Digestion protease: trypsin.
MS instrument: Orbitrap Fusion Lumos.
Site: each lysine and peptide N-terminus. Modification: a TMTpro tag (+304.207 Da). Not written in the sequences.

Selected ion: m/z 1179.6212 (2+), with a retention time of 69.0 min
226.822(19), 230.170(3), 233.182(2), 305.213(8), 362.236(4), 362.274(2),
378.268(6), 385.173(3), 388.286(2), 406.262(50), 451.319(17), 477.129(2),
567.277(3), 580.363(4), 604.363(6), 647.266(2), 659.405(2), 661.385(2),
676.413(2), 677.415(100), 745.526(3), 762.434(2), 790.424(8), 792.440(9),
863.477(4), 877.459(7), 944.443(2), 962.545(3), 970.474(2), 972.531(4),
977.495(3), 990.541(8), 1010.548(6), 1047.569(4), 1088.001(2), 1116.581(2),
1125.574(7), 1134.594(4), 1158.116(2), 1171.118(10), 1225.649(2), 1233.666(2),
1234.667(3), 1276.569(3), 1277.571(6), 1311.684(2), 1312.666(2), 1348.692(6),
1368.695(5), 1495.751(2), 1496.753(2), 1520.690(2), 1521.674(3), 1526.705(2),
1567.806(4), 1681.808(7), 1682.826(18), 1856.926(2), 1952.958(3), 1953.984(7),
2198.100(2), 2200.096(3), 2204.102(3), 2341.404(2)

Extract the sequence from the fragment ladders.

A neutral mass of 2357.228 Da follows from the precursor at m/z 1179.6212 with charge 2+.

y-ion series, C-terminus onward, starting at 19.018 (water plus a proton):
y1 451.319: +432.301 = K(+304.21)
y2 580.363: +129.044 = E
y3 677.415: +97.052 = P
y4 792.440: +115.025 = D
y5 863.477: +71.037 = A
y6 1010.548: +147.071 = F
y7 1125.574: +115.026 = D
y9 1311.684: +186.110 = a gap consistent with S + V
y10 1368.695: +57.011 = G
From the last y ion up to MH+: 989.54 = an unresolved gap

b series read N-terminus first; origin at a proton (1.007):
b1 406.262: +405.255 = T with the terminal +304.21
b3 604.363: +198.101 = a gap consistent with P + T
b4 661.385: +57.022 = G
b5 790.424: +129.039 = E
b6 877.459: +87.035 = S
b7 990.541: +113.082 = L/I
b8 1047.569: +57.028 = G
b9 1134.594: +87.025 = S
b10 1233.666: +99.072 = V
b11 1348.692: +115.026 = D
b12 1495.751: +147.059 = F
b14 1681.808: +186.057 = a gap consistent with A + D, or E + G
Step from the final b ion to the whole peptide (MH+ - H2O): 658.42 = an unresolved gap

Partial sequence: T[gap 198.101]GESLGSVDFADPEK. L stands for leucine or isoleucine, which have the same mass.

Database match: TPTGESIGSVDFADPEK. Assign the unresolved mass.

198.101 Da is PT, whose residues add up to 198.100.
The peptide's calculated mass is 2357.225 Da.

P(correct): 99%
Labelled peaks: 305.213 (intact tag); 378.268 (a1); 385.173 (internal PTGE); 406.262 (b1); 451.319 (y1); 580.363 (y2); 604.363 (b3); 659.405 (y3-H2O); 661.385 (b4); 677.415 (y3); 762.434 (a5); 790.424 (b5); 792.440 (y4); 863.477 (y5); 877.459 (b6); 962.545 (a7); 972.531 (b7-H2O); 990.541 (b7); 1010.548 (y6); 1047.569 (b8); 1116.581 (b9-H2O); 1125.574 (y7); 1134.594 (b9); 1233.666 (b10); 1234.667 (b10 iso1); 1311.684 (y9); 1348.692 (b11); 1368.695 (y10); 1495.751 (b12); 1496.753 (b12 iso1); 1681.808 (b14)